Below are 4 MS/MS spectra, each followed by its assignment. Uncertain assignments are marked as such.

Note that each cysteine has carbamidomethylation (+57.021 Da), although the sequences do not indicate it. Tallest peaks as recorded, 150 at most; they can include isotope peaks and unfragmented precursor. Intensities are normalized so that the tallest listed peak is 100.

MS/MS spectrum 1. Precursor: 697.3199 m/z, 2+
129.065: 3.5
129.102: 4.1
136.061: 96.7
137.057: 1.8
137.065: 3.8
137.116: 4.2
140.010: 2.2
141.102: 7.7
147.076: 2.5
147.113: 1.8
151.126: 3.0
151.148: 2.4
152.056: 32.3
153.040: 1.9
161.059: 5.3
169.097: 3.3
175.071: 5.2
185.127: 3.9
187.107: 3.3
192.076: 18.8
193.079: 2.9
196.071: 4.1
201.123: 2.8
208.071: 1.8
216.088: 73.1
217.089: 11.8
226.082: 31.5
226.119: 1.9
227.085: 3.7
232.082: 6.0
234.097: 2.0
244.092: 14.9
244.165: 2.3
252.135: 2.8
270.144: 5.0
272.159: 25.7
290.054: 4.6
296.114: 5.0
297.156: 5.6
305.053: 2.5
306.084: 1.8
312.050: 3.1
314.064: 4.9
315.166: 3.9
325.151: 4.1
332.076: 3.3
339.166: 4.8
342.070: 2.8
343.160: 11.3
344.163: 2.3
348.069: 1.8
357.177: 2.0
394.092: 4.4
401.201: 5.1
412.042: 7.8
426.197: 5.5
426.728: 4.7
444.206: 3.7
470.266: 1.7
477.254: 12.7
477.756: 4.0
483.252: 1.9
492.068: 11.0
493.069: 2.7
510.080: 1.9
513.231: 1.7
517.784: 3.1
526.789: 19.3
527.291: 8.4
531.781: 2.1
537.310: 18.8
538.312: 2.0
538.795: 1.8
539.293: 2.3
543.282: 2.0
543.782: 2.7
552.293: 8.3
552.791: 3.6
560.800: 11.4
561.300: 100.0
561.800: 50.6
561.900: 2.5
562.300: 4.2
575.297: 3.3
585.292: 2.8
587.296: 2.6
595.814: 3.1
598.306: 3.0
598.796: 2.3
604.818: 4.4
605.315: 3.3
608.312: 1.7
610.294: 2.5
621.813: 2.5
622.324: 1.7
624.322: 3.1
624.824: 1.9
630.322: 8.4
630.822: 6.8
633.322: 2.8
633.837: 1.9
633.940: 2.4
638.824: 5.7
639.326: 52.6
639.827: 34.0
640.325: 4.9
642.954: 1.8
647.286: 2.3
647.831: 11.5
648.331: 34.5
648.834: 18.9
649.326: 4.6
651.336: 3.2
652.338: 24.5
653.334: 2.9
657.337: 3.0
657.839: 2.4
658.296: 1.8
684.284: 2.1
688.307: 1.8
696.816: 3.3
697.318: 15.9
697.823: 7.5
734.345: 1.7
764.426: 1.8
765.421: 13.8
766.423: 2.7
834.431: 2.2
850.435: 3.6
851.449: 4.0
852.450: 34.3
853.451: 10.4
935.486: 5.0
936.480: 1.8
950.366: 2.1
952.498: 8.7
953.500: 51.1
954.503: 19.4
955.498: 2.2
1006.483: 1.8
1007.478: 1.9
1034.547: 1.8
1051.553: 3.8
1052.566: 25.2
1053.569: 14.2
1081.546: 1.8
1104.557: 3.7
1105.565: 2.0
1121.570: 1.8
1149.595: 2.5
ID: SSS(ph)VTSIDK(+8)ESR(+10) [99%]
Precursor error: -0.0 ppm
Explained intensity: 47%
Backbone bonds with an ion: 10 of 11
Assignments: [(185.127, "y(1)"), (272.159, "y(2)"), (401.201, "y(3)"), (537.310, "y(4)"), (652.338, "y(5)"), (765.421, "y(6)"), (852.450, "y(7)"), (426.728, "y(7)^2"), (953.500, "y(8)"), (477.254, "y(8)^2"), (1052.566, "y(9)"), (526.789, "y(9)^2"), (175.071, "b(2)"), (342.070, "b(3)"), (935.486, "y(8)-18"), (517.784, "y(9)-18^2"), (561.300, "y(10)-98^2"), (604.818, "y(11)-98^2"), (244.092, "b(3)-98"), (343.160, "b(4)-98"), (444.206, "b(5)-98"), (147.076, "a(2)"), (648.331, "precursor-98^2"), (688.307, "precursor-18^2"), (697.318, "precursor^2"), (201.123, "int. VT"), (344.163, "b(4)-98 M+1"), (477.756, "y(8)^2 M+1"), (527.291, "y(9)^2 M+1"), (538.312, "y(4) M+1"), (561.800, "y(10)-98^2 M+1"), (562.300, "y(10)-98^2 M+2"), (605.315, "y(11)-98^2 M+1"), (648.834, "precursor-98^2 M+1"), (649.326, "precursor-98^2 M+2"), (653.334, "y(5) M+1"), (697.823, "precursor^2 M+1"), (766.423, "y(6) M+1"), (853.451, "y(7) M+1"), (936.480, "y(8)-18 M+1"), (954.503, "y(8) M+1"), (955.498, "y(8) M+2"), (1053.569, "y(9) M+1")]

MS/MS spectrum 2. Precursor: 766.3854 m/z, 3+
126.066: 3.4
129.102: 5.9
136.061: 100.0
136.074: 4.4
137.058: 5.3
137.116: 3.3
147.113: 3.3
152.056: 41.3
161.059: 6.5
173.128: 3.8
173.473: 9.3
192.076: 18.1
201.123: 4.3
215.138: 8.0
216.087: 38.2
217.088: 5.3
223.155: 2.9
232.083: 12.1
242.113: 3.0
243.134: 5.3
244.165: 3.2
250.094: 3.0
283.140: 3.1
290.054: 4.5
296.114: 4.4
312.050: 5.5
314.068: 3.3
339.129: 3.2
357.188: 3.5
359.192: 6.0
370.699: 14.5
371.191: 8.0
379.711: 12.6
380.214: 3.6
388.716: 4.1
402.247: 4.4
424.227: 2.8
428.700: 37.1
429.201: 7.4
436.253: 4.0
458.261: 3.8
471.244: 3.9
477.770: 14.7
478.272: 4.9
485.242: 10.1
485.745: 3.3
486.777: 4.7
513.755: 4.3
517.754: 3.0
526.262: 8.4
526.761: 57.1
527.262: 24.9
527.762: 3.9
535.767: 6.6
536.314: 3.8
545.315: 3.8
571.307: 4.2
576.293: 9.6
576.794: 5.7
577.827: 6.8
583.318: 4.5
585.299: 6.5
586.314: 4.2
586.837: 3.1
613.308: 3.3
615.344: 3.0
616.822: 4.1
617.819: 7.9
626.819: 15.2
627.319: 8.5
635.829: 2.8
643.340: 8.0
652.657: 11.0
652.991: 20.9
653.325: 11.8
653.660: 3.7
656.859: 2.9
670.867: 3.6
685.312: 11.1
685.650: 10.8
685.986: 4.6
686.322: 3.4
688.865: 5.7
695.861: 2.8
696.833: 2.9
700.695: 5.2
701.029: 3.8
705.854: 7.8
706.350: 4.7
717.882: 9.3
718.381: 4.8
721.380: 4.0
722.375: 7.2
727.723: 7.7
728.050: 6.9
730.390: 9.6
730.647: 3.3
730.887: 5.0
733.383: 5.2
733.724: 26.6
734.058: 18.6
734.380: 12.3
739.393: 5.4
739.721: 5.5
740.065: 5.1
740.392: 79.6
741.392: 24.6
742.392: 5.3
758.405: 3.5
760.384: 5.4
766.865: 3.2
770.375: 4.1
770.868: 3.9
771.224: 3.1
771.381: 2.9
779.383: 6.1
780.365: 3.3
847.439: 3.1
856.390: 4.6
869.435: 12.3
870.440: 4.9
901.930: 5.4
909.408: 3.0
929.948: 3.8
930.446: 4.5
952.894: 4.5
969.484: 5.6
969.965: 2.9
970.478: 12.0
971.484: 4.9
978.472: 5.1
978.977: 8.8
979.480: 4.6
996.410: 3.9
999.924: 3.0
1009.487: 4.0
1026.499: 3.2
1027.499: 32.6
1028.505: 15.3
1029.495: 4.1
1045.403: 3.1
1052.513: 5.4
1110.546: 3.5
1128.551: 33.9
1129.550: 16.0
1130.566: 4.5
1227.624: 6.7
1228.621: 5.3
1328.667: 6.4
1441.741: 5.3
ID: R(+10)R(+10)S(ph)IQDLTVTGTEPGQVSSR(+10) [99%]
Precursor error: +1.3 ppm
Explained intensity: 53%
Backbone bonds with an ion: 14 of 19
Assignments: [(359.192, "y(3)"), (458.261, "y(4)"), (586.314, "y(5)"), (643.340, "y(6)"), (740.392, "y(7)"), (370.699, "y(7)^2"), (869.435, "y(8)"), (970.478, "y(9)"), (1027.499, "y(10)"), (1128.551, "y(11)"), (1227.624, "y(12)"), (1328.667, "y(13)"), (1441.741, "y(14)"), (721.380, "y(14)^2"), (613.308, "b(4)"), (371.191, "b(5)^2"), (856.390, "b(6)"), (428.700, "b(6)^2"), (969.484, "b(7)"), (485.242, "b(7)^2"), (535.767, "b(8)^2"), (585.299, "b(9)^2"), (635.829, "b(10)^2"), (779.383, "b(13)^2"), (722.375, "y(7)-18"), (1009.487, "y(10)-18"), (1110.546, "y(11)-18"), (402.247, "b(3)-98"), (379.711, "b(6)-98^2"), (436.253, "b(7)-98^2"), (1052.513, "b(8)-18"), (486.777, "b(8)-98^2"), (526.761, "b(8)-18^2"), (536.314, "b(9)-98^2"), (576.293, "b(9)-18^2"), (586.837, "b(10)-98^2"), (626.819, "b(10)-18^2"), (615.344, "b(11)-98^2"), (705.854, "b(12)-18^2"), (730.390, "b(13)-98^2"), (770.375, "b(13)-18^2"), (733.724, "precursor-98^3"), (760.384, "precursor-18^3"), (173.128, "int. TV-28"), (201.123, "int. TV"), (215.138, "int. LT"), (283.140, "int. PGQ"), (380.214, "b(6)-98^2 M+1"), (429.201, "b(6)^2 M+1"), (485.745, "b(7)^2 M+1"), (527.262, "b(8)-18^2 M+1"), (527.762, "b(8)-18^2 M+2"), (576.794, "b(9)-18^2 M+1"), (627.319, "b(10)-18^2 M+1"), (706.350, "b(12)-18^2 M+1"), (730.887, "b(13)-98^2 M+1"), (734.058, "precursor-98^3 M+1"), (741.392, "y(7) M+1"), (742.392, "y(7) M+2"), (770.868, "b(13)-18^2 M+1"), (771.381, "b(13)-18^2 M+2"), (870.440, "y(8) M+1"), (971.484, "y(9) M+1"), (1028.505, "y(10) M+1"), (1029.495, "y(10) M+2"), (1129.550, "y(11) M+1"), (1130.566, "y(11) M+2"), (1228.621, "y(12) M+1")]

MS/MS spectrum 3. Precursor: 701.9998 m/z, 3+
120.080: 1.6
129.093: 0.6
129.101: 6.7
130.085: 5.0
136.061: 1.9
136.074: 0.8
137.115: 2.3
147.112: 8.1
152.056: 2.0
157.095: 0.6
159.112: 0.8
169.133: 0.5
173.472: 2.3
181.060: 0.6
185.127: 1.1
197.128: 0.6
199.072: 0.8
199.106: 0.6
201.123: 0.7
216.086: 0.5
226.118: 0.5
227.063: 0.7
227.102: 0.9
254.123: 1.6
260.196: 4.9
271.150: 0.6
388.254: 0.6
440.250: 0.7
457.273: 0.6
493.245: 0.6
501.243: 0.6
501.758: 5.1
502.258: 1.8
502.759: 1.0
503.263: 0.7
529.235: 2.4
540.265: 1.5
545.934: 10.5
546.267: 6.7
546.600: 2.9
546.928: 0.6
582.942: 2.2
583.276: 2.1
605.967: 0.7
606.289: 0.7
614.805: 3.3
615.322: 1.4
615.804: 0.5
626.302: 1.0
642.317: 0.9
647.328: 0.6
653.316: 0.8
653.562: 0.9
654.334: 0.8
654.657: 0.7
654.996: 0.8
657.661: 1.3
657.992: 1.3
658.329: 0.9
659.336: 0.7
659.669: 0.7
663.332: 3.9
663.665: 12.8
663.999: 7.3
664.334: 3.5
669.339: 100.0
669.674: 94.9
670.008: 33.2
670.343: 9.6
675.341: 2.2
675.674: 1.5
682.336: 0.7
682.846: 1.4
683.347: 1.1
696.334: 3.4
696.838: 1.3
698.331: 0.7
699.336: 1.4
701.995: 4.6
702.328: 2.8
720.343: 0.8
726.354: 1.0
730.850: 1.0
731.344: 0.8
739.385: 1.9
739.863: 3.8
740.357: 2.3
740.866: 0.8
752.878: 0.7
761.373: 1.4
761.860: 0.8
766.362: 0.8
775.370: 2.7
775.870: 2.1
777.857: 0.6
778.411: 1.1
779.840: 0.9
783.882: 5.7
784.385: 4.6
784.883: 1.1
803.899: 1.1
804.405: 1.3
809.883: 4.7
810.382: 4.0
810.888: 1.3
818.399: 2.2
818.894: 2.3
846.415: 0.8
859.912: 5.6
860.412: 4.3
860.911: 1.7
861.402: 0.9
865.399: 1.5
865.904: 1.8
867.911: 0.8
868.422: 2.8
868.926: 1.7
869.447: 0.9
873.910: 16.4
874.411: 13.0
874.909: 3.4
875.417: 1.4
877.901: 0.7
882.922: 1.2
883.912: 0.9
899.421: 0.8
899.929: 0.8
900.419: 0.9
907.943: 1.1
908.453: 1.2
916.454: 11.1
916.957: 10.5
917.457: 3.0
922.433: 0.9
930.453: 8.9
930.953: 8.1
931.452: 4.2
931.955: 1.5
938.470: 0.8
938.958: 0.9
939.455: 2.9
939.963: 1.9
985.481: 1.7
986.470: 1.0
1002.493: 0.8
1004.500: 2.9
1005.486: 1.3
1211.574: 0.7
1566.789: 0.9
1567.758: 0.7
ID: NREELGFRPEYSAS(ph)QLK [80%]; alternatively NREELGFRPEYS(ph)ASQLK [20%]
Assignments (top candidate): [(147.112, "y(1)"), (260.196, "y(2)"), (388.254, "y(3)"), (271.150, "b(2)"), (529.235, "b(4)"), (642.317, "b(5)"), (699.336, "b(6)"), (846.415, "b(7)"), (501.758, "b(8)^2"), (614.805, "b(10)^2"), (696.334, "b(11)^2"), (775.370, "b(13)^2"), (129.101, "y(1)-18"), (130.085, "y(1)-17"), (457.273, "y(4)-98"), (778.411, "y(7)-98"), (1004.500, "y(9)-98"), (654.334, "y(11)-98^2"), (682.846, "y(12)-98^2"), (739.385, "y(13)-98^2"), (986.470, "y(16)-18^2"), (254.123, "b(2)-17"), (985.481, "b(8)-17"), (493.245, "b(8)-17^2"), (1211.574, "b(10)-17"), (606.289, "b(10)-17^2"), (730.850, "b(12)-18^2"), (766.362, "b(13)-18^2"), (809.883, "b(14)-98^2"), (873.910, "b(15)-98^2"), (930.453, "b(16)-98^2"), (501.243, "a(4)"), (669.339, "precursor-98^3"), (701.995, "precursor^3"), (199.106, "int. PE-28"), (227.102, "int. PE"), (546.267, "int. RPEY"), (120.080, "imm F"), (502.258, "b(8)^2 M+1"), (502.759, "b(8)^2 M+2"), (503.263, "b(8)^2 M+3"), (669.674, "precursor-98^3 M+1"), (670.008, "precursor-98^3 M+2"), (670.343, "precursor-98^3 M+3"), (683.347, "y(12)-98^2 M+1"), (696.838, "b(11)^2 M+1"), (702.328, "precursor^3 M+1"), (731.344, "b(12)-18^2 M+1"), (775.870, "b(13)^2 M+1"), (810.382, "b(14)-98^2 M+1"), (810.888, "b(14)-98^2 M+2"), (874.411, "b(15)-98^2 M+1"), (874.909, "b(15)-98^2 M+2"), (875.417, "b(15)-98^2 M+3"), (930.953, "b(16)-98^2 M+1"), (931.452, "b(16)-98^2 M+2"), (931.955, "b(16)-98^2 M+3")]

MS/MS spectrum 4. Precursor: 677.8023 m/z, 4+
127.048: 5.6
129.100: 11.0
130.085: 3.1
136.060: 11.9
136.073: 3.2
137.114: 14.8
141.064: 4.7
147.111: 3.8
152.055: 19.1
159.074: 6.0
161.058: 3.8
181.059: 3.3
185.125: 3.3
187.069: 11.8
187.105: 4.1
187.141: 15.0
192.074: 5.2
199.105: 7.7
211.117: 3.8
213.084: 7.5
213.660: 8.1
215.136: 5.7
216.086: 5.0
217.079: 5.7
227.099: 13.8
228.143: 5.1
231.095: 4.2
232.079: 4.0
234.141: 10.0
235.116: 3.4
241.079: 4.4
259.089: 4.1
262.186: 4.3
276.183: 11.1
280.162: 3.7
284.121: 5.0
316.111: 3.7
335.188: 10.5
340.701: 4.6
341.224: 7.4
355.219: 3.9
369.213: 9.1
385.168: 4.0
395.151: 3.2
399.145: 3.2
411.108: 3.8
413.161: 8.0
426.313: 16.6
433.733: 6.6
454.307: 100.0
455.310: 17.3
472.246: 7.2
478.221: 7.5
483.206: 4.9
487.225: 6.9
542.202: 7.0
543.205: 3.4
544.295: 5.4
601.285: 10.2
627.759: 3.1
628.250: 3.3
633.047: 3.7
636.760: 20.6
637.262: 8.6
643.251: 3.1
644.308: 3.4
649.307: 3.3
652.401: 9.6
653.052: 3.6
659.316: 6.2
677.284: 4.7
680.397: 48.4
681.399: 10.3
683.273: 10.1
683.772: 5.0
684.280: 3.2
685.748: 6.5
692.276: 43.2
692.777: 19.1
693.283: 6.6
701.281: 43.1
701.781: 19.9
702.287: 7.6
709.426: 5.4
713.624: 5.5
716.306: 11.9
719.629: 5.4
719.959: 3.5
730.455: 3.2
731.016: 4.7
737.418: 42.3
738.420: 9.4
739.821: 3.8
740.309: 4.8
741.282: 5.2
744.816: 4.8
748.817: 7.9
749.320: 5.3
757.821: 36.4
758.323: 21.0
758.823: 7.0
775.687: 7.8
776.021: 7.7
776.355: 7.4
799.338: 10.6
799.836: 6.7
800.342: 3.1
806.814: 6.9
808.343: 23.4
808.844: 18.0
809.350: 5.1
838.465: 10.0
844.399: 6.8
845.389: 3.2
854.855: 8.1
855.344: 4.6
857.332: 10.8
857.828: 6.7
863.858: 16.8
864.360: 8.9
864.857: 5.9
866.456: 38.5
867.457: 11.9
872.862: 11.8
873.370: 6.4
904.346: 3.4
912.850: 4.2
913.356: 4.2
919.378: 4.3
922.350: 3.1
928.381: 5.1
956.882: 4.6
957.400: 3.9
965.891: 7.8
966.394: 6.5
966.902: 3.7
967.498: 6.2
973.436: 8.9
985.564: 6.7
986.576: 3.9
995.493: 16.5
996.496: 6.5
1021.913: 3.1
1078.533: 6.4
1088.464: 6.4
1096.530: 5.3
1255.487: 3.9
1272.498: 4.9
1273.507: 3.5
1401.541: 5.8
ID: ARLLPEGEETLES(ph)DDEKDEHTSK [99%]
Precursor error: -2.2 ppm
Explained intensity: 68%
Backbone bonds with an ion: 19 of 22
Assignments: [(147.111, "y(1)"), (234.141, "y(2)"), (335.188, "y(3)"), (472.246, "y(4)"), (601.285, "y(5)"), (716.306, "y(6)"), (844.399, "y(7)"), (973.436, "y(8)"), (487.225, "y(8)^2"), (1088.464, "y(9)"), (685.748, "y(11)^2"), (806.814, "y(13)^2"), (857.332, "y(14)^2"), (228.143, "b(2)"), (341.224, "b(3)"), (454.307, "b(4)"), (276.183, "b(5)^2"), (680.397, "b(6)"), (340.701, "b(6)^2"), (737.418, "b(7)"), (369.213, "b(7)^2"), (866.456, "b(8)"), (433.733, "b(8)^2"), (995.493, "b(9)"), (1096.530, "b(10)"), (129.100, "y(1)-18"), (130.085, "y(1)-17"), (478.221, "y(8)-18^2"), (1272.498, "y(11)-98"), (636.760, "y(11)-98^2"), (1401.541, "y(12)-98"), (701.281, "y(12)-98^2"), (757.821, "y(13)-98^2"), (808.343, "y(14)-98^2"), (872.862, "y(15)-98^2"), (912.850, "y(15)-18^2"), (965.891, "y(17)-98^2"), (211.117, "b(2)-17"), (1078.533, "b(10)-18"), (744.816, "b(13)-17^2"), (426.313, "a(4)"), (652.401, "a(6)"), (709.426, "a(7)"), (838.465, "a(8)"), (967.498, "a(9)"), (159.074, "int. EG-28"), (187.069, "int. EG"), (187.141, "int. TL-28"), (199.105, "int. PE-28"), (213.084, "int. ET-18"), (215.136, "int. TL"), (227.099, "int. PE"), (231.095, "int. ET"), (241.079, "int. EE-18"), (259.089, "int. EE"), (284.121, "int. PEG"), (316.111, "int. EGE"), (413.161, "int. PEGE"), (542.202, "int. PEGEE"), (643.251, "int. PEGEET"), (455.310, "b(4) M+1"), (543.205, "int. PEGEE M+1"), (637.262, "y(11)-98^2 M+1"), (681.399, "b(6) M+1"), (701.781, "y(12)-98^2 M+1"), (702.287, "y(12)-98^2 M+2"), (738.420, "b(7) M+1"), (758.323, "y(13)-98^2 M+1"), (758.823, "y(13)-98^2 M+2"), (808.844, "y(14)-98^2 M+1"), (809.350, "y(14)-98^2 M+2"), (845.389, "y(7) M+1"), (857.828, "y(14)^2 M+1"), (867.457, "b(8) M+1"), (873.370, "y(15)-98^2 M+1"), (913.356, "y(15)-18^2 M+1"), (966.394, "y(17)-98^2 M+1"), (966.902, "y(17)-98^2 M+2"), (996.496, "b(9) M+1"), (1273.507, "y(11)-98 M+1")]

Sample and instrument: Sampled organism(s): Homo sapiens. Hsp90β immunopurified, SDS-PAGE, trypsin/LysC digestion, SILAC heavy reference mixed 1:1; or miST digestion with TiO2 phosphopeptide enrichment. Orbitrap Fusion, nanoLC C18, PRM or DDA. Spectra were acquired on Orbitrap Fusion.